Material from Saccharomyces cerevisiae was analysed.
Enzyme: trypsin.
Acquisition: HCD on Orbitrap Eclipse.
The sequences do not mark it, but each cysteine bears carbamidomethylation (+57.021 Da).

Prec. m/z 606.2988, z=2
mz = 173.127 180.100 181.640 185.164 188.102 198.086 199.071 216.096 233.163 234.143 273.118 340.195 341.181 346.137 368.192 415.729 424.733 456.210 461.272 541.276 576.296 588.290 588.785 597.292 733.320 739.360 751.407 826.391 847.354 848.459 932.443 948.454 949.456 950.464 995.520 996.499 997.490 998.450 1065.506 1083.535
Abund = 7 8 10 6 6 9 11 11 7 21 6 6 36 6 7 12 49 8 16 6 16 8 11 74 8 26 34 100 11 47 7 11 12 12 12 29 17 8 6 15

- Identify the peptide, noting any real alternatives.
  QSGISYDNLSK, probability 0.99

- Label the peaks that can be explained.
  y2 at 234.143, y4 at 461.272, y5 at 576.296, y6 at 739.360, y7 at 826.391, y9 at 996.499, y10 at 1083.535, b2 at 216.096, b3 at 273.118, y10-H2O at 1065.506, b2-H2O at 198.086, b2-NH3 at 199.071, b4-H2O at 368.192, b5-NH3 at 456.210, b7-H2O at 733.320, b8-H2O at 847.354, a2 at 188.102, p-H2O²⁺ at 597.292

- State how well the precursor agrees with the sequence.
  The computed m/z is 606.2988; the error is therefore +0.1 ppm.

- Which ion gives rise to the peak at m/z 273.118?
  m/z 273.118 represents b3, namely the first 3 residues (QSG), charge 1+.

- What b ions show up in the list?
  b2 and b3.

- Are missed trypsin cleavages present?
  Count: 0.